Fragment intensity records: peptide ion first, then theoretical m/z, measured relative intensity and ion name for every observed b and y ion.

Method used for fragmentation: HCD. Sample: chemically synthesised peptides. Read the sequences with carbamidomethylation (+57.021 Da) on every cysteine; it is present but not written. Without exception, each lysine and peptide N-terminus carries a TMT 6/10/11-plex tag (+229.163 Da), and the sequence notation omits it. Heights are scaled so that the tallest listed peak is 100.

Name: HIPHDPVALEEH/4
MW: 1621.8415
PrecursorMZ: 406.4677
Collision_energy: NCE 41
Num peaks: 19
156.077 100 y(1)
184.118 3 b(1) 2+
238.813 2 b(4) 3+
240.660 3 b(2) 2+
277.155 7 b(5) 3+
285.119 12 y(2)
289.187 7 b(3) 2+
357.716 17 b(4) 2+
367.229 82 b(1)
414.162 10 y(3)
415.230 63 b(5) 2+
463.756 8 b(6) 2+
480.313 98 b(2)
513.290 2 b(7) 2+
527.246 7 y(4)
577.366 2 b(3)
598.283 5 y(5)
714.425 2 b(4)
829.452 4 b(5)

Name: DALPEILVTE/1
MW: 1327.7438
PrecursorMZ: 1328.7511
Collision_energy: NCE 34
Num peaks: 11
249.108 2 y(2)
345.197 18 b(1)
416.234 57 b(2)
529.318 100 b(3)
626.371 4 b(4)
755.414 50 b(5)
800.440 2 y(7)
868.498 38 b(6)
981.582 32 b(7)
1080.650 13 b(8)
1181.698 2 b(9)

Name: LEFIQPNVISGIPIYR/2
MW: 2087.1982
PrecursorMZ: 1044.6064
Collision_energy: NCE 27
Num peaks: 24
175.119 22 y(1)
338.182 3 y(2)
343.254 37 b(1)
472.297 49 b(2)
548.319 48 y(4)
619.365 38 b(3)
718.425 7 y(6)
732.449 60 b(4)
805.457 13 y(7)
860.508 100 b(5)
918.541 8 y(8)
1017.609 3 y(9)
1071.604 4 b(7)
1131.652 3 y(10)
1170.672 8 b(8)
1228.705 63 y(11)
1283.756 8 b(9)
1356.763 26 y(12)
1427.810 2 b(11)
1469.848 10 y(13)
1540.894 16 b(12)
1616.916 7 y(14)
1745.958 5 y(15)
1914.094 2 b(15)